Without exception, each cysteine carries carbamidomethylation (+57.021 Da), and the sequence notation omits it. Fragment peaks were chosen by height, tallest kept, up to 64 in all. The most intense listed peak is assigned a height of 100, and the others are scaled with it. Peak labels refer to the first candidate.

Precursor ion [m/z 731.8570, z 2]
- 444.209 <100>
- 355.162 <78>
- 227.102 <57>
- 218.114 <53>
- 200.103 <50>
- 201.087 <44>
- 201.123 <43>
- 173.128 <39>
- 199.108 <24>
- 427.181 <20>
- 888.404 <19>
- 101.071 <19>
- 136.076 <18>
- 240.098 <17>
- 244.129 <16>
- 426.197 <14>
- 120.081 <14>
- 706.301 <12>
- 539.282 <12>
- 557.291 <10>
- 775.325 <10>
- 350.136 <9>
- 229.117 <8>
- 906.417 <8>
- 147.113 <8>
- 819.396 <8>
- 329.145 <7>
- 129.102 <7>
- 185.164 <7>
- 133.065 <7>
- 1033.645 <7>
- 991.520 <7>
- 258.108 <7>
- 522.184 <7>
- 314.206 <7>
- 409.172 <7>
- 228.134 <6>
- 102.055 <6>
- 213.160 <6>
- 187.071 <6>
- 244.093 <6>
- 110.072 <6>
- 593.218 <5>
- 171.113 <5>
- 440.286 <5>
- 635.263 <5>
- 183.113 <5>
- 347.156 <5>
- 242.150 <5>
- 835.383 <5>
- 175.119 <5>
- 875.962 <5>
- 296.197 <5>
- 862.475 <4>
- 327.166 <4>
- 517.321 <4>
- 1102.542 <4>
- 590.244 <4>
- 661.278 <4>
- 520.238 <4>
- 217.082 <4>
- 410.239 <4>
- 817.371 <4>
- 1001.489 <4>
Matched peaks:
218.114,y2
347.156,y3
444.209,y4
201.123,b2
314.206,b3
557.291,b6
835.383,b8
906.417,b9
200.103,y2-H2O
201.087,y2-NH3
329.145,y3-H2O
426.197,y4-H2O
427.181,y4-NH3
183.113,b2-H2O
296.197,b3-H2O
410.239,b5-H2O
539.282,b6-H2O
817.371,b8-H2O
888.404,b9-H2O
1001.489,b10-H2O
173.128,a2
171.113,int LG
187.071,int GE
199.108,int PE-CO
227.102,int PE
228.134,int LGG
240.098,int EQ-H2O
244.093,int GGE
258.108,int EQ
350.136,int GEY
355.162,int PEQ
101.071,imm(Q)
102.055,imm(E)
136.076,imm(Y)
Ranking:
1. SILGGEYDALPEQA - confident, 99%
Mass error: +0.5 ppm | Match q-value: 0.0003 | Source protein: ATP synthase subunit beta (atp5f1b, A8WGC6) | Location: 482-495 | Protein's organism: Danio rerio

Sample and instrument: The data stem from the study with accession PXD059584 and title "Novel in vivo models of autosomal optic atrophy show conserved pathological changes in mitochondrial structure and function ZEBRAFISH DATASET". Sample species: Danio rerio. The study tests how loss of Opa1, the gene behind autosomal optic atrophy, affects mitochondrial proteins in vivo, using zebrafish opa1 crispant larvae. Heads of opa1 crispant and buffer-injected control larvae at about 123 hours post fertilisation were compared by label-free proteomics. Sample conditions: material: larval heads. The digesting enzyme was trypsin. The experiment used Q Exactive as its mass spectrometer. Fragment peaks have been charge-reduced to 1+ wherever their charge could be determined.